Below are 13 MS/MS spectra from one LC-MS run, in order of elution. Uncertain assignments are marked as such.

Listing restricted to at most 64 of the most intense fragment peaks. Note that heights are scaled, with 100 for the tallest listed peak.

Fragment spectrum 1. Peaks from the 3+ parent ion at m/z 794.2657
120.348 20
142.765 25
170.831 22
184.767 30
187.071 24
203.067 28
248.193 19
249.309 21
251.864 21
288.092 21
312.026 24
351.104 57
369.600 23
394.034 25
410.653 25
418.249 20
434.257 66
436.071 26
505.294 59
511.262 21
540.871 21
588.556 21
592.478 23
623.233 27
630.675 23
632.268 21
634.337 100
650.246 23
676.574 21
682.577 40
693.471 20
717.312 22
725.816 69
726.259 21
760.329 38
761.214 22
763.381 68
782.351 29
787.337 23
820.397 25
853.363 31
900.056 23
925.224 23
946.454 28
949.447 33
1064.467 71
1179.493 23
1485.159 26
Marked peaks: no assignments
Matches: unknown

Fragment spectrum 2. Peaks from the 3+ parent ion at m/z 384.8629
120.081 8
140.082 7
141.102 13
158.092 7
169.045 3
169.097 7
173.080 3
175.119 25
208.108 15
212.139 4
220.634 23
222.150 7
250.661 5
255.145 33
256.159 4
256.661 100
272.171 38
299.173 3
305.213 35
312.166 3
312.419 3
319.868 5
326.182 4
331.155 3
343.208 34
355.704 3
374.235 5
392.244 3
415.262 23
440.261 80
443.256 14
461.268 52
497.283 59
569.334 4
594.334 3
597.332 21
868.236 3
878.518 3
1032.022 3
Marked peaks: 175.119 y1 +R | 272.171 y2 +P | 343.208 y3 +A | 440.261 y4 +P | 220.634 y4++ | 497.283 y5 +G | 594.334 y6 +P | 392.244 b1 +[TMTpro]-S | 158.092 y1-NH3 | 255.145 y2-NH3 | 326.182 y3-NH3 | 461.268 b2-H3PO4 | 141.102 PA-CO internal | 169.097 PA internal | 305.213 whole tag
Matches:
1) [TMTpro]-SS[Phospho]PGPAPR (0.95)
PTMs: a TMTpro tag on the N-terminus and phosphorylation on S2
Precursor error: +0.7 ppm

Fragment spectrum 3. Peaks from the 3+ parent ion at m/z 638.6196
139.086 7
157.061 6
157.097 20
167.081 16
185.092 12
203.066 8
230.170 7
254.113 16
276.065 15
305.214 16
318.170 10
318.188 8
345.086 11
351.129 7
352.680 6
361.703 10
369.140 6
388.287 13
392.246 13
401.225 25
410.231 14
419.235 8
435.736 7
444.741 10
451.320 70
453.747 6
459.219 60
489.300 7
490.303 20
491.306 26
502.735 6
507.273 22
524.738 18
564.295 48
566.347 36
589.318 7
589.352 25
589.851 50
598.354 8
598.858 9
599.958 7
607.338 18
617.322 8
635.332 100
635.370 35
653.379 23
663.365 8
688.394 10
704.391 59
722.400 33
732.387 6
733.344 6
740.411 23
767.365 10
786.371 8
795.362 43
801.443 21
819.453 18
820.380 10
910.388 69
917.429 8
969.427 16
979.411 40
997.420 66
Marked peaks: 451.320 y1 +K[TMTpro] | 566.347 y2 +D | 733.344 y3 +S[Phospho] | 820.380 y4 +S | 917.429 y5 +P | 459.219 y5++ | 502.735 y6++ +S | 392.246 b1 +[TMTpro]-S | 507.273 b2 +D | 564.295 b3 +G | 635.332 b4 +A | 795.362 b5 +C[Carbamidomethyl] | 910.388 b6 +D | 997.420 b7 +S | 635.370 y3-H3PO4 | 318.188 y3-H3PO4++ | 722.400 y4-H3PO4 | 361.703 y4-H3PO4++ | 819.453 y5-H3PO4 | 410.231 y5-H3PO4++ | 453.747 y6-H3PO4++ | 617.322 b4-H2O | 979.411 b7-H2O | 607.338 a4 | 767.365 a5 | 969.427 a7 | 157.097 SP-CO internal | 167.081 SP-H2O internal | 185.092 SP internal | 203.066 DS internal | 276.065 C[Carbamidomethyl]D internal | 305.214 whole tag
Matches:
1) [TMTpro]-SDGAC[Carbamidomethyl]DSPSS[Phospho]DK[TMTpro] (0.80)
2) [TMTpro]-SDGAC[Carbamidomethyl]DSPS[Phospho]SDK[TMTpro] (0.15)
Too few site-determining ions to place the modification firmly.

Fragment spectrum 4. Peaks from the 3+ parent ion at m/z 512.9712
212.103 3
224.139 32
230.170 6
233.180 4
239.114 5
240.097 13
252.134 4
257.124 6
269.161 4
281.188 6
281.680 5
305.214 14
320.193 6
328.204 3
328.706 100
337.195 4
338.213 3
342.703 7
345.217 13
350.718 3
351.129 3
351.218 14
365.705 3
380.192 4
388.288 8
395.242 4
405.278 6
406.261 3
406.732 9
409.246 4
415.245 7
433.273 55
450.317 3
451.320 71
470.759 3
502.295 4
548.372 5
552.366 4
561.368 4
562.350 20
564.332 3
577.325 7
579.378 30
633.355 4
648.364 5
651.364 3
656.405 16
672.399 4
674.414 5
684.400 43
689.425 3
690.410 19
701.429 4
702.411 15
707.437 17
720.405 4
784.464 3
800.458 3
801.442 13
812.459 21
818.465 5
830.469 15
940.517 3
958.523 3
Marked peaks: no assignments
Matches: not identified

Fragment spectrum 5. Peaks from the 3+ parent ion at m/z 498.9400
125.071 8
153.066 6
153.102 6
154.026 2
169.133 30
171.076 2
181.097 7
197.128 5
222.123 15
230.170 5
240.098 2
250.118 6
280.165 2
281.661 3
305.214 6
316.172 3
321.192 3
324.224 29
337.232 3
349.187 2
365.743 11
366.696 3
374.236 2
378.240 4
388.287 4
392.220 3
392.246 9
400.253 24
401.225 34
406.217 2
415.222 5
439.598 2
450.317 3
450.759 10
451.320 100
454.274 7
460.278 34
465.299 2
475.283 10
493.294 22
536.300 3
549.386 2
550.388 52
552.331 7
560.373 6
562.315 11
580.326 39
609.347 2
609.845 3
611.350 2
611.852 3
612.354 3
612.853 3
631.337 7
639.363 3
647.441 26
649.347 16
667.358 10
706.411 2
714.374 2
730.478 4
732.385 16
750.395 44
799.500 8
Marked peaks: 451.320 y1 +K[TMTpro] | 550.388 y2 +V | 647.441 y3 +P | 324.224 y3++ | 392.246 b1 +[TMTpro]-S | 493.294 b2 +T | 580.326 b3 +S | 667.358 b4 +S | 730.478 y4-H3PO4 | 365.743 y4-H3PO4++ | 406.217 y4-NH3++ | 475.283 b2-H2O | 562.315 b3-H2O | 649.347 b4-H2O | 750.395 b5-H3PO4 | 465.299 a2 | 552.331 a3 | 639.363 a4 | 169.133 PV-CO internal | 197.128 PV internal | 305.214 whole tag
Matches:
1) [TMTpro]-STSST[Phospho]PVK[TMTpro] (0.98)
PTMs: a TMTpro tag on the N-terminus, phosphorylation on T5 and a TMTpro tag on K8
Precursor error: -0.4 ppm

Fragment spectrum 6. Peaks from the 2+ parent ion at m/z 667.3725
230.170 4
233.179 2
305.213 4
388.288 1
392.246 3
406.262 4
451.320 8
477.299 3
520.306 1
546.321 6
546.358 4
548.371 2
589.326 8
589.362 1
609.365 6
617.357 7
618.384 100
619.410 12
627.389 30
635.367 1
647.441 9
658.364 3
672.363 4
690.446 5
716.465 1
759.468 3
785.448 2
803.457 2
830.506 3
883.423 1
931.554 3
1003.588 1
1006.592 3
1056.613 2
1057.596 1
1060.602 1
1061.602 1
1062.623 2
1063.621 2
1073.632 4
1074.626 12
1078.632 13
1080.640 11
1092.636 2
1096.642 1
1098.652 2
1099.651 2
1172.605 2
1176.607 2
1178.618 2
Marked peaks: 451.320 y1 +K[TMTpro] | 619.410 y3 +PA | 690.446 y4 +A | 406.262 b1 +[TMTpro]-T | 477.299 b2 +A | 883.423 b6 | 759.468 y5-H3PO4 | 830.506 y6-H3PO4 | 546.321 b3-H3PO4 | 617.357 b4-H3PO4 | 785.448 b6-H3PO4 | 618.384 parent-H3PO4++ | 658.364 parent-H2O++ | 305.213 whole tag
Matches:
1) [TMTpro]-TAS[Phospho]APAK[TMTpro] (0.80)

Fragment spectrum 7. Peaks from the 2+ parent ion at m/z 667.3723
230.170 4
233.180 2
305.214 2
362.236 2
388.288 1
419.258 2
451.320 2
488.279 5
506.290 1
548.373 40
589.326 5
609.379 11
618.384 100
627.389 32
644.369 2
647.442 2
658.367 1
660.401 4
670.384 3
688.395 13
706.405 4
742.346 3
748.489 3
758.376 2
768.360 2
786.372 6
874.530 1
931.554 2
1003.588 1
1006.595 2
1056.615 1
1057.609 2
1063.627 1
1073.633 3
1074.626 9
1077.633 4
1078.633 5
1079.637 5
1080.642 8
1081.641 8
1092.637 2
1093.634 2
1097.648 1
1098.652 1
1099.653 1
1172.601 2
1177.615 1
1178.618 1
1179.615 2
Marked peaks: 451.320 y1 +K[TMTpro] | 548.373 y2 +P | 647.442 y3 +V | 748.489 y4 +T | 362.236 b1 +[TMTpro]-G | 419.258 b2 +G | 786.372 b5 +S[Phospho]TV | 874.530 y6-H3PO4 | 488.279 b3-H3PO4 | 589.326 b4-H3PO4 | 688.395 b5-H3PO4 | 768.360 b5-H2O | 758.376 a5 | 618.384 parent-H3PO4++ | 658.367 parent-H2O++ | 305.214 whole tag
Matches:
1) [TMTpro]-GGS[Phospho]TVPK[TMTpro] (0.90)
2) [TMTpro]-GGST[Phospho]VPK[TMTpro] (0.10)
Too few site-determining ions to place the modification firmly.
PTMs: a TMTpro tag on the N-terminus, phosphorylation on S3 and a TMTpro tag on K7
Precursor error: +0.1 ppm

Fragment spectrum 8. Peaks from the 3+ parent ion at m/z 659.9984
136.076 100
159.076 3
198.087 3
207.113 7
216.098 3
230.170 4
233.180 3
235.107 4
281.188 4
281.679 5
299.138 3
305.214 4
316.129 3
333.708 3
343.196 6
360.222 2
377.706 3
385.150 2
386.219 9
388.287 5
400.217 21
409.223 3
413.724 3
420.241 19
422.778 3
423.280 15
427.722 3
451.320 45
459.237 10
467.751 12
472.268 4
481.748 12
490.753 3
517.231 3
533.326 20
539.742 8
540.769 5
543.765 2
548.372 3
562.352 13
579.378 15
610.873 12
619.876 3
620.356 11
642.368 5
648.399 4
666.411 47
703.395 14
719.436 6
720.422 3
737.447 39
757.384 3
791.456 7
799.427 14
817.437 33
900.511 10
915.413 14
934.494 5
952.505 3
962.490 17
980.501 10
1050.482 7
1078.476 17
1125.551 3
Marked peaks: 451.320 y1 +K[TMTpro] | 579.378 y2 +Q | 666.411 y3 +S | 333.708 y3++ | 737.447 y4 +A | 900.511 y5 +Y | 420.241 b1 +[TMTpro]-D | 533.326 b2 +I | 620.356 b3 +S | 915.413 b5 +T[Phospho]N | 1078.476 b6 +Y | 562.352 y2-NH3 | 281.679 y2-NH3++ | 648.399 y3-H2O | 719.436 y4-H2O | 720.422 y4-NH3 | 360.222 y4-H2O++ | 703.395 b4-H3PO4 | 817.437 b5-H3PO4 | 980.501 b6-H3PO4 | 1050.482 a6 | 159.076 AS internal | 198.087 SQ-H2O internal | 207.113 YA-CO internal | 216.098 SQ internal | 235.107 YA internal | 136.076 imm(Y) | 305.214 whole tag
Matches:
1) [TMTpro]-DIST[Phospho]NYYASQK[TMTpro] (0.95)
PTMs: a TMTpro tag on the N-terminus, phosphorylation on T4 and a TMTpro tag on K11
Precursor error: -0.4 ppm

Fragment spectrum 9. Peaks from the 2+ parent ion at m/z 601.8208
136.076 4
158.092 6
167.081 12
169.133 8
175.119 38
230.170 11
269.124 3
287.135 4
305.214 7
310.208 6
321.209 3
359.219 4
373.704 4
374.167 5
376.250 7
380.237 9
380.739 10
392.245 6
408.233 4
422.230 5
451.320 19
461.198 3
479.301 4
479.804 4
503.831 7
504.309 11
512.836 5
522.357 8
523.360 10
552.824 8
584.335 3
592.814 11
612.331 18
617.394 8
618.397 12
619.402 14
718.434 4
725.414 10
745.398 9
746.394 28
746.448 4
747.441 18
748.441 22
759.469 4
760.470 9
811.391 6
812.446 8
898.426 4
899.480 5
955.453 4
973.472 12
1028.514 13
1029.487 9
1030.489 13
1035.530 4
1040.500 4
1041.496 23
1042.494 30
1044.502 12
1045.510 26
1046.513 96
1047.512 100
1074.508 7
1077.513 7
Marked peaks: 175.119 y1 +R | 811.391 y7 | 392.245 b1 +[TMTpro]-S | 612.331 b3 +GY | 725.414 b4 +L | 812.446 b5 +S | 899.480 b6 +S | 1028.514 b7 +E | 158.092 y1-NH3 | 287.135 y2-NH3 | 374.167 y3-NH3 | 461.198 y4-NH3 | 584.335 a3 | 592.814 parent-H2O++ | 136.076 imm(Y) | 305.214 whole tag
Matches:
1) [TMTpro]-SGYLSSER (0.85)
PTMs: a TMTpro tag on the N-terminus
Precursor error: +0.6 ppm

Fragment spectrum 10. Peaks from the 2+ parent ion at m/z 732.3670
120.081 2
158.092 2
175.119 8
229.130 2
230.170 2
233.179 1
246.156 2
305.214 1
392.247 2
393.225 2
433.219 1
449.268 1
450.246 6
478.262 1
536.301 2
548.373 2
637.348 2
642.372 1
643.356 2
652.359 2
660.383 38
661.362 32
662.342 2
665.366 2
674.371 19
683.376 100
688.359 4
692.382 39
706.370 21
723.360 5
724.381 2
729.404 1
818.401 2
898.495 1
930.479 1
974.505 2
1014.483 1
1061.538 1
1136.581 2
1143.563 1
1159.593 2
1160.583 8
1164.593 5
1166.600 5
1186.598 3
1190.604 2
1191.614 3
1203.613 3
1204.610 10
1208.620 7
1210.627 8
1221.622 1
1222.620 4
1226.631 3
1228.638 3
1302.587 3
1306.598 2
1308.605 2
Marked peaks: 175.119 y1 +R | 246.156 y2 +A | 393.225 y3 +F | 450.246 y4 +G | 660.383 y6 +PL | 392.247 b1 +[TMTpro]-S | 449.268 b2 +G | 536.301 b3 +S | 637.348 b4 +T | 1014.483 b7 +S[Phospho]PL | 158.092 y1-NH3 | 229.130 y2-NH3 | 433.219 y4-NH3 | 643.356 y6-NH3 | 729.404 y7-H3PO4 | 974.505 y10-H3PO4 | 706.370 b5-H3PO4 | 683.376 parent-H3PO4++ | 723.360 parent-H2O++ | 120.081 imm(F) | 305.214 whole tag
Matches:
1) [TMTpro]-SGSTS[Phospho]PLGFAR (0.99)
PTMs: a TMTpro tag on the N-terminus and phosphorylation on S5
Precursor error: +3.6 ppm

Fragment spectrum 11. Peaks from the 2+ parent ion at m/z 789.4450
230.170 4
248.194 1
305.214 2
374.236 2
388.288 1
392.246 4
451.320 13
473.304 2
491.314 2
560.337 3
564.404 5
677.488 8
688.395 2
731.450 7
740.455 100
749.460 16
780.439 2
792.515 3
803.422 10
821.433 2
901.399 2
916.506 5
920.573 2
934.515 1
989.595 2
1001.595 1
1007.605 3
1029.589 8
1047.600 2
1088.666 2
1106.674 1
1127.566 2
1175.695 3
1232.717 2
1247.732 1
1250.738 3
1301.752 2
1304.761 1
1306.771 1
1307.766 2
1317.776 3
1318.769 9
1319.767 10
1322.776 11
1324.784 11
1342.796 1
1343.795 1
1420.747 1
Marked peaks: 451.320 y1 +K[TMTpro] | 564.404 y2 +I | 677.488 y3 +L | 792.515 y4 +D | 920.573 y5 +Q | 392.246 b1 +[TMTpro]-S | 491.314 b2 +V | 901.399 b5 +S[Phospho]QD | 1127.566 b7 +LI | 989.595 y6-H3PO4 | 1088.666 y7-H3PO4 | 473.304 b2-H2O | 560.337 b3-H3PO4 | 688.395 b4-H3PO4 | 803.422 b5-H3PO4 | 916.506 b6-H3PO4 | 1029.589 b7-H3PO4 | 740.455 parent-H3PO4++ | 780.439 parent-H2O++ | 305.214 whole tag
Matches:
1) [TMTpro]-SVS[Phospho]QDLIK[TMTpro] (0.65)
2) [TMTpro]-S[Phospho]VSQDLIK[TMTpro] (0.35)
Too few site-determining ions to place the modification firmly.

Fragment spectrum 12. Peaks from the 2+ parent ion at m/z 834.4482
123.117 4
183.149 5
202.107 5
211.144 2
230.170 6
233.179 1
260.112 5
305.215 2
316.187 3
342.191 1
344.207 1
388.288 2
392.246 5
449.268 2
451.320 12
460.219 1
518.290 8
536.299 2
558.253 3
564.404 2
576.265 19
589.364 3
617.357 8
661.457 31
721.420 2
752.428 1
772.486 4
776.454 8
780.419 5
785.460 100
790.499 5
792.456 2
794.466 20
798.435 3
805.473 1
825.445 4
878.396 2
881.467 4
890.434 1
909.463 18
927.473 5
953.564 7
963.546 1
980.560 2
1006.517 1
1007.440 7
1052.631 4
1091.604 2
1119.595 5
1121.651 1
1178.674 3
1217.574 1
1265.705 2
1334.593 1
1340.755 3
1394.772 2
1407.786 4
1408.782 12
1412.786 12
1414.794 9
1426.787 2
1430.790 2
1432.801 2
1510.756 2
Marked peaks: 451.320 y1 +K[TMTpro] | 564.404 y2 +L | 661.457 y3 +P | 790.499 y4 +E | 953.564 y5 +Y | 1052.631 y6 +V | 392.246 b1 +[TMTpro]-S | 449.268 b2 +G | 878.396 b5 +S[Phospho]VY | 1007.440 b6 +E | 1217.574 b8 +PL | 772.486 y4-H2O | 1121.651 y7-H3PO4 | 1178.674 y8-H3PO4 | 518.290 b3-H3PO4 | 617.357 b4-H3PO4 | 780.419 b5-H3PO4 | 909.463 b6-H3PO4 | 1006.517 b7-H3PO4 | 1119.595 b8-H3PO4 | 785.460 parent-H3PO4++ | 825.445 parent-H2O++ | 183.149 PL-CO internal | 211.144 PL internal | 305.215 whole tag
Matches:
1) [TMTpro]-SGS[Phospho]VYEPLK[TMTpro] (0.99)
PTMs: a TMTpro tag on the N-terminus, phosphorylation on S3 and a TMTpro tag on K9
Precursor error: -0.6 ppm

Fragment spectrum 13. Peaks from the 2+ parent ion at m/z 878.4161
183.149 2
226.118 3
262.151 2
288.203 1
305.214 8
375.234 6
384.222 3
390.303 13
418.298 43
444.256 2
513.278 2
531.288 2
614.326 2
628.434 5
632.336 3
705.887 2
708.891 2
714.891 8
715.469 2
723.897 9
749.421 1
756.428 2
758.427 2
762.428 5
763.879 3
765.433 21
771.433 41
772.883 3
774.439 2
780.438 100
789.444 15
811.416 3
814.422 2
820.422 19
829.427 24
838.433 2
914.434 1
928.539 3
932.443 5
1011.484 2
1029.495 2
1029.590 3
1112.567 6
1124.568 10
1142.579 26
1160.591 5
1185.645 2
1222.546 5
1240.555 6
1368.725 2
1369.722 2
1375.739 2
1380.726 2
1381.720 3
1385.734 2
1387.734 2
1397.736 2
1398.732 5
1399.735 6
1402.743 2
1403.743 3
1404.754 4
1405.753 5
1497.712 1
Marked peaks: 288.203 y2 +RI | 375.234 y3 +S | 418.298 b1 +[TMTpro]-L | 628.434 b3 +PI | 715.469 b4 +S | 444.256 y4-H3PO4 | 531.288 y5-H3PO4 | 632.336 y6-H3PO4 | 1240.555 y12-H3PO4 | 928.539 b7-H3PO4 | 1029.590 b8-H3PO4 | 763.879 b12-H3PO4++ | 390.303 a1 | 829.427 parent-H3PO4++ | 305.214 whole tag
Matches:
1) [TMTpro]-LPISS[Phospho]GSTSS[Phospho]SRI (0.45)
2) [TMTpro]-LPISSGS[Phospho]TSS[Phospho]SRI (0.30)
3) [TMTpro]-LPISS[Phospho]GSTS[Phospho]SSRI (0.10)
4) [TMTpro]-LPISSGS[Phospho]TS[Phospho]SSRI (0.05)
Too few site-determining ions to place the modification firmly.

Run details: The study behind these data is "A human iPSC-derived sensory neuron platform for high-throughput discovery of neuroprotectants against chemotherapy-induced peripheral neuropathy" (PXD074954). The sample was taken from Homo sapiens. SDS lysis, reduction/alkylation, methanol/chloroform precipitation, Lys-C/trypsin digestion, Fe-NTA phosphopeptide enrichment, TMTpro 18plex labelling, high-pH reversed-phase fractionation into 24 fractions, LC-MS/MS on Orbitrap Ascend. Sample details: run type: fraction series; extract: Fe-NTA phosphopeptide enrichment; fraction: 20. The protease used was trypsin. Instrument and fragmentation method: Orbitrap Ascend, HCD.